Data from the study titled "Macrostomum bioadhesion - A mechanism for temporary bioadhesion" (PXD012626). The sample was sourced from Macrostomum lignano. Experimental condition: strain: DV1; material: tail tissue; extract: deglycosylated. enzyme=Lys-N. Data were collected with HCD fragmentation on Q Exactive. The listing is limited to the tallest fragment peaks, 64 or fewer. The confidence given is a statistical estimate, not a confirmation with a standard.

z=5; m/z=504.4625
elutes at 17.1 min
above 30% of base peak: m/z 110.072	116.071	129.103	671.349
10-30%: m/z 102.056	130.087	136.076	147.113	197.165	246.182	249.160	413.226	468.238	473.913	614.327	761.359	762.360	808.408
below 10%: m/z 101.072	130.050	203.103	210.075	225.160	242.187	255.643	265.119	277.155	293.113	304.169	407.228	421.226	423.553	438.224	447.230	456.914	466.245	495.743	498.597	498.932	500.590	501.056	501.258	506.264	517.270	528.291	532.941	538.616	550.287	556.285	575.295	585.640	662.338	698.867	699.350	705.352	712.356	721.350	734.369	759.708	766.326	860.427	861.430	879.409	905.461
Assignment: KIYETEKDQRQPPPHGPRTGSP
Estimated probability: 0.99
PTMs: none
Chemical formula: C109H172N34O35
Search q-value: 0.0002
Order taken from the database: K1-I2, T5-E6, K7-Q11, R18-G20
Fragment assignments: 101.072 Imm-Q; 102.056 Imm-E; 110.072 Imm-H; 116.071 y1; 136.076 Imm-Y; 203.103 y2; 225.160 b2-NH3; 242.187 b2; 249.160 int. IY-CO; 265.119 int. YE-CO; 277.155 int. IY; 293.113 int. YE; 413.226 int. QRQ; 473.913 b11^3; 495.743 b8-NH3^2; 501.056 prec-NH3^5; 501.258 prec-NH3^5 iso1; 506.264 b12^3; 517.270 y5; 528.291 int. KDQR; 538.616 b13^3; 550.287 y11^2; 585.640 y16^3; 614.327 y6; 662.338 y18^3; 671.349 y7; 705.352 y19^3; 759.708 y20^3; 808.408 y8; 905.461 y9